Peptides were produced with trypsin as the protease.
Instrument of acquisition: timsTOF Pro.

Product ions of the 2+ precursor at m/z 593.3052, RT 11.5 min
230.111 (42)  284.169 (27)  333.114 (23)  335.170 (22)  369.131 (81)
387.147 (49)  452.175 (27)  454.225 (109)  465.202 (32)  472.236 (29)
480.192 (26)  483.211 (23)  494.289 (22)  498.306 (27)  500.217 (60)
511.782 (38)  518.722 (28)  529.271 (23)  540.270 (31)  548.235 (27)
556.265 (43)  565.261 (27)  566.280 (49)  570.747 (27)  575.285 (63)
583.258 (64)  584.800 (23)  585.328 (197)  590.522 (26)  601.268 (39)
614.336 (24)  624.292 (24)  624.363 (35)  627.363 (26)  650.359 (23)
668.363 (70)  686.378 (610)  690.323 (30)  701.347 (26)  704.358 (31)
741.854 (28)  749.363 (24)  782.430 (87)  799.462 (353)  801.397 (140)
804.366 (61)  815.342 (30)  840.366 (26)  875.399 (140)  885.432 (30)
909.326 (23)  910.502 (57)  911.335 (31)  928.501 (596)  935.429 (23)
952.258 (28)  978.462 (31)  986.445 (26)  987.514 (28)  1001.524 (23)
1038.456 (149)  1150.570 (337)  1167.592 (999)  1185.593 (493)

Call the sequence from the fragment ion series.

Precursor m/z 593.3052 at 2+ works out to 1184.596 Da neutral mass.

Reading from the C-terminal end, the y series starts at water plus a proton (19.018):
y2 284.169: +265.151 = a mass that would fit H + K
y4 498.306: +214.137 = a mass that would fit L/I + T
y5 585.328: +87.022 = S
y6 686.378: +101.050 = T
y7 799.462: +113.084 = L/I
y8 928.501: +129.039 = E
Subtract the last y ion from the whole peptide (MH+): 257.10 = a mass that would fit A + W, or C(+57.02) + P, or E + Q

b ladder as read from the N-terminus, with a proton (1.007) as the base:
b 387.147: +386.140 = a stretch of undetermined residues
b 801.397: +414.250 = a stretch of undetermined residues
Difference between MH+ less water and the last b ion: 366.20 = a stretch of undetermined residues

Across the two ladders, b 801.397 to the complement of y 498.306: 113.09 = L/I
Across the two ladders, b 801.397 to the complement of y 284.169: 101.04 = T

So far the sequence reads [257.10]ELTSLT[265.151], with masses in place of the unread parts. Each L may be isoleucine.

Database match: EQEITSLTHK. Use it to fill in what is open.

257.10 Da is EQ, whose residues add up to 257.101.
265.151 Da is HK, whose residues add up to 265.154.
Whole peptide: calculated 1184.604 Da, measured 1184.596.

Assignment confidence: 99%
Identified fragments:
y6: 686.378
y8: 928.501
prec: 1185.593
y7: 799.462
y5: 585.328
b7: 801.397
y7-NH3: 782.430
y6-H2O: 668.363
y8-H2O: 910.502
b3: 387.147
a2: 230.111
QEIT internal: 472.236
y2: 284.169
y4: 498.306
b4-NH3: 483.211